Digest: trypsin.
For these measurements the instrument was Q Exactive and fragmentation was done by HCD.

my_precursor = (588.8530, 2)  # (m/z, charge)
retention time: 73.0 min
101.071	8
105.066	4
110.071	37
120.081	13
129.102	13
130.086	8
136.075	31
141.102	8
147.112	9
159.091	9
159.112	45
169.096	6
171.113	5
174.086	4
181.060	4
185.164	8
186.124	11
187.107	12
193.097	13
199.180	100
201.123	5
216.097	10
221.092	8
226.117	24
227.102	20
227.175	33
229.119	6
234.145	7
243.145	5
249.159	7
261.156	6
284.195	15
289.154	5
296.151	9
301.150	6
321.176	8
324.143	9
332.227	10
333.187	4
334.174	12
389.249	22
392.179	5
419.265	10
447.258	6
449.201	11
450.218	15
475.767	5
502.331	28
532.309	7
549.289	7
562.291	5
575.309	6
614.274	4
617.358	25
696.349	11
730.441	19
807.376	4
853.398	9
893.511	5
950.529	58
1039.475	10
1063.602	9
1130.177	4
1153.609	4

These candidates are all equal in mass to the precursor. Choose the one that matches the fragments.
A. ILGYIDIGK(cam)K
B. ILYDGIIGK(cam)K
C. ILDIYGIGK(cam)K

Option A, ILGYIDIGK(cam)K.

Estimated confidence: fairly confident, 90%
Labelled peaks: 129.102 is y1-H2O, 130.086 is y1-NH3, 136.075 is immonium Y, 147.112 is y1, 171.113 is internal LG, 193.097 is internal GY-CO, 199.180 is a2, 201.123 is internal ID-CO, 221.092 is internal GY, 227.175 is b2, 229.119 is internal ID, 243.145 is internal GK(cam), 284.195 is b3, 332.227 is y2, 334.174 is internal LGY, 389.249 is y3, 392.179 is internal YID, 419.265 is a4, 447.258 is b4, 449.201 is internal GYID, 475.767 is y8 2+, 502.331 is y4, 532.309 is y9 2+, 617.358 is y5, 730.441 is y6, 893.511 is y7, 950.529 is y8, 1063.602 is y9